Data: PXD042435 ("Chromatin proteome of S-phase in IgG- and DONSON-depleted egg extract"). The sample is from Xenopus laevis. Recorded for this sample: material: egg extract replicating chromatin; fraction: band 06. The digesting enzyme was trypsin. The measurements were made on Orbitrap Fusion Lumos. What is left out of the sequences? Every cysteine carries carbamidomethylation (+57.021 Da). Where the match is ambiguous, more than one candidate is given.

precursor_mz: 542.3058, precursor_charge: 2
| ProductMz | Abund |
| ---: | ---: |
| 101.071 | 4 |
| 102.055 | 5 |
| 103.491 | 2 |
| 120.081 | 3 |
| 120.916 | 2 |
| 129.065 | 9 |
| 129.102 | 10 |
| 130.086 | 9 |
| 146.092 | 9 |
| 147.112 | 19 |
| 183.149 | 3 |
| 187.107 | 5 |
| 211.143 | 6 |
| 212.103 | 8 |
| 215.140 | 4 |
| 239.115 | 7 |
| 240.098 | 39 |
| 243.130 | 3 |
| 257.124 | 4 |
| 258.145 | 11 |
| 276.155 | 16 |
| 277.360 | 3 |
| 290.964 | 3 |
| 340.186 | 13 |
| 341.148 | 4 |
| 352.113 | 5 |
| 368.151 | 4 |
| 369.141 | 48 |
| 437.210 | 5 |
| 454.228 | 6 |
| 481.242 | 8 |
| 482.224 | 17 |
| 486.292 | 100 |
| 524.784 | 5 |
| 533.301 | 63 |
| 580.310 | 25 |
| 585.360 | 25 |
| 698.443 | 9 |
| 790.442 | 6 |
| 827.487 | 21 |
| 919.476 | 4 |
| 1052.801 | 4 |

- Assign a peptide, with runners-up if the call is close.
  QQELVPLEK (prob. 99%)

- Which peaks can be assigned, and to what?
  101.071 → a1
102.055 → imm(E)
129.102 → y1-H2O
130.086 → y1-NH3
147.112 → y1
183.149 → internal PL-CO
211.143 → internal PL
239.115 → b2-H2O
240.098 → b2-NH3
257.124 → b2
258.145 → y2-H2O
276.155 → y2
340.186 → internal PLE
369.141 → b3-NH3
481.242 → b4-H2O
482.224 → b4-NH3
486.292 → y4
533.301 → precursor-H2O++
580.310 → b5-H2O
585.360 → y5
698.443 → y6
790.442 → b7-H2O
827.487 → y7